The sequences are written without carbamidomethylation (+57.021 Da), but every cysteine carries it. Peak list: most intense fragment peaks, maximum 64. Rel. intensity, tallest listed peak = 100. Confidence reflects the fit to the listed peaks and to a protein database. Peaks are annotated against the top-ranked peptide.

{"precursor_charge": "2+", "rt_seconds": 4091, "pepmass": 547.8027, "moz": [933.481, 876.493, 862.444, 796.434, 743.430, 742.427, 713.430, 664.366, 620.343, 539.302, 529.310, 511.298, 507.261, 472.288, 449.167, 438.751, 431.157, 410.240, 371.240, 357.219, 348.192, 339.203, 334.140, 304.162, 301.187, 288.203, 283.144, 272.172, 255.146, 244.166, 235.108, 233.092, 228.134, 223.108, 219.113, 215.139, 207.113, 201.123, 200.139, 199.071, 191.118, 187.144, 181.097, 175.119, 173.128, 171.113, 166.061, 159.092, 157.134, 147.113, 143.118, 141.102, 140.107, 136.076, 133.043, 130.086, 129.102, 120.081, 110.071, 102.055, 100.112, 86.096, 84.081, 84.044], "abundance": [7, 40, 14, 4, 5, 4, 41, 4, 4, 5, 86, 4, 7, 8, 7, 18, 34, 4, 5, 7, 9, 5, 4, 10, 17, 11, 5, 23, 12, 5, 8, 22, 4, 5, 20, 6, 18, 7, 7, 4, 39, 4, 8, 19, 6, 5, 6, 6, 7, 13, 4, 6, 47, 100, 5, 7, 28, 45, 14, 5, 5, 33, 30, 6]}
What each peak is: 175.119 y1 | 272.172 y2 | 371.240 y3 | 472.288 y4 | 529.310 y5 | 713.430 y6 | 357.219 y6++ | 876.493 y7 | 438.751 y7++ | 219.113 b2 | 255.146 y2-NH3 | 228.134 y4-NH3++ | 511.298 y5-H2O | 191.118 a2 | 173.128 int(TV-CO) | 201.123 int(TV) | 348.192 int(YK(prop)) | 120.081 immonium F | 136.076 immonium Y
Putative IDs:
1) AFYK(prop)GTVPR - 90%
PTMs: propionylation on K4; Molecular formula: C52H79N13O13; Mass error: -1.1 ppm; Share of listed intensity explained: 51%; Bonds covered: 7 of 8; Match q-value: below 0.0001; Protein: Tricarboxylate transport protein, mitochondrial (SLC25A1, P53007); Location: 274-282; Stretches of unproven order: A1-F2

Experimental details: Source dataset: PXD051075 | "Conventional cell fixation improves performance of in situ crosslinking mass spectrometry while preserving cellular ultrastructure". Organisms in this study: Escherichia coli and Homo sapiens. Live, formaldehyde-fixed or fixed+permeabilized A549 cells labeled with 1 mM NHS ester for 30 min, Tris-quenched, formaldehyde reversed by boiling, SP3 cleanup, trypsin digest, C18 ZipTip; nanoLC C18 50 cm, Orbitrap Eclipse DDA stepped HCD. Experimental condition: strain: A549; material: cells; treatment: no fixation; dose: 1 mM labeling reagent; time: 30 min labeling; medium: Ham's F-12K with 10% FBS. Digestion of the proteins employed trypsin. Fragment spectra were generated by HCD and measured on Orbitrap Eclipse.